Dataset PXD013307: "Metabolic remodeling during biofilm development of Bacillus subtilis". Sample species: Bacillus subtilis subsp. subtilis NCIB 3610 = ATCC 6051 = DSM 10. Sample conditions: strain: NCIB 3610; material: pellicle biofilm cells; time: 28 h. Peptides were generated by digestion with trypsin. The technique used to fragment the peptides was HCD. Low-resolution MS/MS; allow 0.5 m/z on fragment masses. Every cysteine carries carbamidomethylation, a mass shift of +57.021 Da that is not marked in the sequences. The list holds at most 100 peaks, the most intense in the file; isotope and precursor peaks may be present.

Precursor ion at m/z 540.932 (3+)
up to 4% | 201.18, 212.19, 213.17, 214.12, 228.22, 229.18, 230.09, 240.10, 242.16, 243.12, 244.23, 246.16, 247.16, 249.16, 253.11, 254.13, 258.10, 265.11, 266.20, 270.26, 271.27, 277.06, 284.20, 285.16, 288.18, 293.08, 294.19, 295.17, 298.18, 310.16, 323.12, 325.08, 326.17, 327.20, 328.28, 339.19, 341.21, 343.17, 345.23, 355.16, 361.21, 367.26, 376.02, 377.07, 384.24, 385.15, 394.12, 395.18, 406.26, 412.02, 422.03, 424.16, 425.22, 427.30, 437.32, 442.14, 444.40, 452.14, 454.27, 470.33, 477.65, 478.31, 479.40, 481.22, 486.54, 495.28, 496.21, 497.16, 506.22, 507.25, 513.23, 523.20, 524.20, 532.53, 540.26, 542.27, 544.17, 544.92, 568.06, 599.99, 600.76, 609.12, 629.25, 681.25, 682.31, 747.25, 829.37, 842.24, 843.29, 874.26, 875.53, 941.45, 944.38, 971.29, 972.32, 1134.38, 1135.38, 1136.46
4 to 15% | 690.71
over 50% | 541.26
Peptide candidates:
1. GAIYEGRPNGMNDVK: almost certain
Monoisotopic mass: 1619.7726 Da
Share of listed intensity explained: 8%
Bonds covered: 5 of 14
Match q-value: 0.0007
Taxon: Bacillus subtilis
Peak annotations: 214.12 is a3, 242.16 is b3, 246.16 is y2, 361.21 is y3, 506.22 is a5, 544.17 is y10++, 609.12 is y11++, 690.71 is y12++